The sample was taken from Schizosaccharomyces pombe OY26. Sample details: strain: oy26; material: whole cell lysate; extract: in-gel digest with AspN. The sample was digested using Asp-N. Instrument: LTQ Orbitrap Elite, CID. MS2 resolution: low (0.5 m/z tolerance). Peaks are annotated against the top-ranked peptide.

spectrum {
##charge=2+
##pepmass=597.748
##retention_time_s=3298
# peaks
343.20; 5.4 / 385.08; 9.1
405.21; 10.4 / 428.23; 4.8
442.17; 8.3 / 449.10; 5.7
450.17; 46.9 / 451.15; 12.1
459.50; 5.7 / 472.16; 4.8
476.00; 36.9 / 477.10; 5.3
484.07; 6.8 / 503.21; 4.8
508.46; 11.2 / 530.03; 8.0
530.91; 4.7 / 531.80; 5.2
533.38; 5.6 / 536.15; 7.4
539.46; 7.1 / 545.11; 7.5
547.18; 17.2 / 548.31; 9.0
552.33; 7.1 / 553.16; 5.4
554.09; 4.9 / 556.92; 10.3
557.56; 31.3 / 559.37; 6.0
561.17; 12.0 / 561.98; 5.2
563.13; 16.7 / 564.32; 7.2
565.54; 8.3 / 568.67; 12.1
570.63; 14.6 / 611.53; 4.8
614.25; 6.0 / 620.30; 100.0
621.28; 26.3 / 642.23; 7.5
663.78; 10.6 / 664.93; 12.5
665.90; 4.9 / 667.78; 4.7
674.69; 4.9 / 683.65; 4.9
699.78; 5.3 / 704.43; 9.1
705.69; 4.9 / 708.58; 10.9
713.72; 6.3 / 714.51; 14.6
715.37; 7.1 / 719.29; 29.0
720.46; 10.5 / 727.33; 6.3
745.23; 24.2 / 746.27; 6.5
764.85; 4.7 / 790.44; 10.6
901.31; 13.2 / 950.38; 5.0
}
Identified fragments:
  405.21 b3
  450.17 y3
  451.15 y3 13C
  476.00 b4
  477.10 b4 13C
  563.13 y4
  564.32 y4 13C
  614.25 b6-H2O
  620.30 y5
  621.28 y5 13C
  719.29 y6
  720.46 y6 13C
  727.33 b7-H2O
  745.23 b7
  746.27 b7 13C
  790.44 y7
  901.31 b8
  950.38 y8
Assignment: DEC(cam)AVGIRN(deam)C(cam) 98%
Mods: carbamidomethylation on C3, deamidation on N9 and carbamidomethylation on C10
Bond coverage: 7 of 9
Source protein: Elongation factor 2 (eft201, O14460)